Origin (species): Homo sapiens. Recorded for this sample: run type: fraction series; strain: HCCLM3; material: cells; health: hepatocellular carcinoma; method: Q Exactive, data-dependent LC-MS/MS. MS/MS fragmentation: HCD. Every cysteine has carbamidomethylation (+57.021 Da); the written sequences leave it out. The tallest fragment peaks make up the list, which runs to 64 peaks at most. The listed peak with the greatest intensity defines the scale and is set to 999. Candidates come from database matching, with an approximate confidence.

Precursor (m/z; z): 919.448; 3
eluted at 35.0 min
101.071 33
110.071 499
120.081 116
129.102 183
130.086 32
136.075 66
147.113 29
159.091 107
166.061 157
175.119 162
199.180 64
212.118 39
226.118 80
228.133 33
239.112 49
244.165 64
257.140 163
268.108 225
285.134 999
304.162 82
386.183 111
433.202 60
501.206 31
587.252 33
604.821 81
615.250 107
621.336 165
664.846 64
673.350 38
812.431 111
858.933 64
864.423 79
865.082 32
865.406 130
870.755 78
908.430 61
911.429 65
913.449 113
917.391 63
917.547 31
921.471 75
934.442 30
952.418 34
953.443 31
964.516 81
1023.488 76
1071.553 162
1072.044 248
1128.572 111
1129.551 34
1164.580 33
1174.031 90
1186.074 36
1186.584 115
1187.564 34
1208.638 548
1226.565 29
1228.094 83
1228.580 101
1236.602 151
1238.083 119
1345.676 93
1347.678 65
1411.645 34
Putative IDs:
1. FHTDNPSIQGQWHPFTNKPTTFR (near certain)
Modified residues: none | Calculated monoisotopic mass: 2755.3255 Da | Explained intensity: 60% | Bond coverage: 11 of 22 | Protein match: Large ribosomal subunit protein mL43 (MRPL43, Q8N983) | Location: 119-141 | Species: Homo sapiens | Measured neutral mass: 2755.322 Da
Annotation: 175.119 = y1, 212.118 = y3^2, 621.336 = y5, 964.516 = y8, 1208.638 = y10, 604.821 = y10^2, 1345.676 = y11, 673.350 = y11^2, 858.933 = y14^2, 1071.553 = y18^2, 1128.572 = y19^2, 1186.074 = y20^2, 1236.602 = y21^2, 285.134 = b2, 386.183 = b3, 501.206 = b4, 615.250 = b5, 1411.645 = b12, 664.846 = y11-NH3^2, 1228.094 = y21-NH3^2, 257.140 = a2, 587.252 = a5, 913.449 = precursor-H2O^3, 239.112 = internal HT, 101.071 = imm. Q, 110.071 = imm. H, 120.081 = imm. F, 159.091 = imm. W